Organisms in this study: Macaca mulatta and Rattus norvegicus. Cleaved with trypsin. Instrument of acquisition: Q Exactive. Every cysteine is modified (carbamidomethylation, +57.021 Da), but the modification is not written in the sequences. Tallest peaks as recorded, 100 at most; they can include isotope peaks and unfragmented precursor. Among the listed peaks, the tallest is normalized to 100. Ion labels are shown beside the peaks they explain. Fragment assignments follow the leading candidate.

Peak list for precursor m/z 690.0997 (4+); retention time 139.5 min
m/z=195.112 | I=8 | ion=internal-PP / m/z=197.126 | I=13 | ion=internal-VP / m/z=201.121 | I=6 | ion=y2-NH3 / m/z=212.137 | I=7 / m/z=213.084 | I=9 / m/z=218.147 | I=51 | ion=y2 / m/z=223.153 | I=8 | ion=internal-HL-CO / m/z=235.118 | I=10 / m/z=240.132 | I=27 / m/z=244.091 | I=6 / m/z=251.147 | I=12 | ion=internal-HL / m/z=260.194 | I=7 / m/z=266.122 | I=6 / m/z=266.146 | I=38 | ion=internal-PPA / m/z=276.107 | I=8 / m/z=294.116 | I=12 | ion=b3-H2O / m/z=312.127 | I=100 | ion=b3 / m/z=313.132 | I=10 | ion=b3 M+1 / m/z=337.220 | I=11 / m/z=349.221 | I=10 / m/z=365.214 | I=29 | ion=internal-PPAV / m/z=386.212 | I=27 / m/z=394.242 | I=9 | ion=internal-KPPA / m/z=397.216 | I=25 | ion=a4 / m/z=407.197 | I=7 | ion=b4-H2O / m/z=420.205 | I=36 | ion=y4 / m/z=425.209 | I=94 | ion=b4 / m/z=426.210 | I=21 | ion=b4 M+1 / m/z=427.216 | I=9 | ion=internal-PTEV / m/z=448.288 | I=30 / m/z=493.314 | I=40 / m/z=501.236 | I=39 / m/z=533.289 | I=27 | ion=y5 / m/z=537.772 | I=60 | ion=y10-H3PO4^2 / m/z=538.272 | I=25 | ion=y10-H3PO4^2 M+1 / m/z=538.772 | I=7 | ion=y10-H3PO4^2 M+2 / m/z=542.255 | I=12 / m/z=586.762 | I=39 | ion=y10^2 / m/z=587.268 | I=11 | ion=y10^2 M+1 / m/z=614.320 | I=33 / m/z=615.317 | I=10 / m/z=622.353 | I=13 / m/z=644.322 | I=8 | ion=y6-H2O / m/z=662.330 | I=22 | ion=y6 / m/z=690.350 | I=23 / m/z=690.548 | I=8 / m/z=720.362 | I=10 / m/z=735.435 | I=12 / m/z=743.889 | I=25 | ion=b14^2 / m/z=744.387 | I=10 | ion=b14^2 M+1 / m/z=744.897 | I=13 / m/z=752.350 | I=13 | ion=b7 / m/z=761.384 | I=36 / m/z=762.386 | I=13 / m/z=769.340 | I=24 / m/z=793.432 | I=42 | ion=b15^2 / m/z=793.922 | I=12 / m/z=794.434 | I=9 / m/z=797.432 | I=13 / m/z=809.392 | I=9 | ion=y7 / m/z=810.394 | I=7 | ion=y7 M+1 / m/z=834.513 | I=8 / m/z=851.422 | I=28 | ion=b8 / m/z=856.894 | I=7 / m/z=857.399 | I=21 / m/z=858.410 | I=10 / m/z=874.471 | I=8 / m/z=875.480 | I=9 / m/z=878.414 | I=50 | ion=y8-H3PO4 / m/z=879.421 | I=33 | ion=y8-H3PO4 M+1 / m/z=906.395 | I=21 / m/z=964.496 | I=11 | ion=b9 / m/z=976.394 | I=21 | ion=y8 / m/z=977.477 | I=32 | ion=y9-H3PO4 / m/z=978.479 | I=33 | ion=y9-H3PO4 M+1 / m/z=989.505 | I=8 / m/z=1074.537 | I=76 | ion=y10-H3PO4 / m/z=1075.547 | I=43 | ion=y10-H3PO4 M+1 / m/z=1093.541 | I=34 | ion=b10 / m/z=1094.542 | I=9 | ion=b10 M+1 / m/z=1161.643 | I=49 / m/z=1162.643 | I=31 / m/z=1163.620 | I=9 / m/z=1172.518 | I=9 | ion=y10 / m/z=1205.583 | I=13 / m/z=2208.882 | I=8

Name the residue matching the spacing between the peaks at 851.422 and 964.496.
Between the peaks lies a gap of 113.074, matching leucine or isoleucine (L/I), for which the residue mass is 113.084.

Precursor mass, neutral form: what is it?
Applying (m/z − 1.00728) × 4 yields 2756.370 Da.

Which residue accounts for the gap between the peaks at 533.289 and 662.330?
Subtraction gives 129.041, which matches the residue mass of glutamate (E) (129.043).

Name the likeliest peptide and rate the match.
1) SSHLPTEVIEKPPAVPVS(ph)FEISDAK (99%)